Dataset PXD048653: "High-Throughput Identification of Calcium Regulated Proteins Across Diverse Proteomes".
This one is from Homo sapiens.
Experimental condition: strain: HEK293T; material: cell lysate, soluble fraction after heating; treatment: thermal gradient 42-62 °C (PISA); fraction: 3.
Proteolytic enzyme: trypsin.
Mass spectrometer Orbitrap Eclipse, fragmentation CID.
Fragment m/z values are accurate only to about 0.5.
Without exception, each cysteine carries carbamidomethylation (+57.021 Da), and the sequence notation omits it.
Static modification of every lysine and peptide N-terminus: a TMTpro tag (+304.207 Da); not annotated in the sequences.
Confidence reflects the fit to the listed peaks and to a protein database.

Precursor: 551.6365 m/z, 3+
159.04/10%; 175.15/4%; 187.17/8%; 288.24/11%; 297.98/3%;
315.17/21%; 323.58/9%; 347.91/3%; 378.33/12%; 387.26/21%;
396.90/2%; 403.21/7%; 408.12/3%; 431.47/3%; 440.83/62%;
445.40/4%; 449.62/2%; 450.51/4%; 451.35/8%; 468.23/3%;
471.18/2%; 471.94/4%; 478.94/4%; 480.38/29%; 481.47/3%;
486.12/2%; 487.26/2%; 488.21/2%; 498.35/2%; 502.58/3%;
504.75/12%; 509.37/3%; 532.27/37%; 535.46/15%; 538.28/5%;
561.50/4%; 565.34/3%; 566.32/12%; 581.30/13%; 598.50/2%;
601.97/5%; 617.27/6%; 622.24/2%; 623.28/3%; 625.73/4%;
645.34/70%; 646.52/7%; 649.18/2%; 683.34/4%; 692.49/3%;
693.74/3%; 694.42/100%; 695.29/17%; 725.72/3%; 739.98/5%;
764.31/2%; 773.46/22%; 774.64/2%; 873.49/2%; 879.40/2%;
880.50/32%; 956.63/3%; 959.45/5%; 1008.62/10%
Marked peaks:
- y1, 175.15
- y2, 288.24
- y3, 403.21
- y4, 532.27
- y5, 645.34
- y5++, 323.58
- y6, 773.46
- y6++, 387.26
- y7, 959.45
- y7++, 480.38
- b2, 581.30
- b3, 694.42
- b4, 880.50
- b4++, 440.83
- b5, 1008.62
- b5++, 504.75
- b8++, 683.34
- b9++, 739.98
- y6-H2O++, 378.33
- immonium W, 159.04
- y5 iso1, 646.52
- b3 iso1, 695.29
- y6 iso1, 774.64
Sequences that fit:
- EFLWQLEDIR (very high)
Chemical formula: C71[13C]7H118N16[15N]2O21 | Explained intensity: 74% | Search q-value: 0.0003 | Source protein: Centrosomal protein of 112 kDa (CEP112, Q8N8E3) | Position in protein: 645-654 | Taxon: Homo sapiens | Measured neutral mass: 1651.888 Da